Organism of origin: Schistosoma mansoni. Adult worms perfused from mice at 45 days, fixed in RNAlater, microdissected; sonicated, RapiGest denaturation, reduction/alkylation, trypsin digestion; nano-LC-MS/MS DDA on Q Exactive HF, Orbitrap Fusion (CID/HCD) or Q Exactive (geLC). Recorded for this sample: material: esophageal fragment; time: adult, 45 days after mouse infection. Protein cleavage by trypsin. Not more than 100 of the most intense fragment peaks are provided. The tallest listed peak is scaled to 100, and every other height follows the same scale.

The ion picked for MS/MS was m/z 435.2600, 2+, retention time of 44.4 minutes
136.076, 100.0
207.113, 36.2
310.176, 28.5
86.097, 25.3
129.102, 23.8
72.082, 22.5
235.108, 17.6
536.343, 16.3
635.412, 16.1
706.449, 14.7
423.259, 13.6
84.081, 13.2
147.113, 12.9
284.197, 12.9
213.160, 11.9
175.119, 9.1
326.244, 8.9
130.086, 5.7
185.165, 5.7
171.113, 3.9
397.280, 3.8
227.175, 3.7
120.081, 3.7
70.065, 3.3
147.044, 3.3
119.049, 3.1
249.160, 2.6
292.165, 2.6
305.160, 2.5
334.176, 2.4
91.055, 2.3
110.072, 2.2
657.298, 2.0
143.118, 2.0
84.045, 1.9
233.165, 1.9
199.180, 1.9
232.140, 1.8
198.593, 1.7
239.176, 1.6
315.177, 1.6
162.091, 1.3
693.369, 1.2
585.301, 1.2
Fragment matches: 147.113: y_1, 310.176: y_2, 423.259: y_3, 536.343: y_4, 635.412: y_5, 706.449: y_6, 235.108: b_2, 334.176: b_3, 129.102: y_1-H2O, 130.086: y_1-NH3, 292.165: y_2-H2O, 207.113: a_2, 143.118: internal-AV-CO, 171.113: internal-AV, 185.165: internal-VL-CO, 199.180: internal-LL-CO, 213.160: internal-VL, 227.175: internal-LL, 284.197: internal-AVL, 326.244: internal-VLL, 397.280: internal-AVLL, 72.082: imm V, 84.081: imm K-NH3, 86.097: imm L/I, 136.076: imm Y
Possible identities:
  YAVLLYK (confidence 0.99)
PTMs: none
Molecular formula: C44H68N8O10
Matched intensity: 89%
Bond coverage: 6 of 6
Source protein: Dynein light chain (A0A5K4F6V1)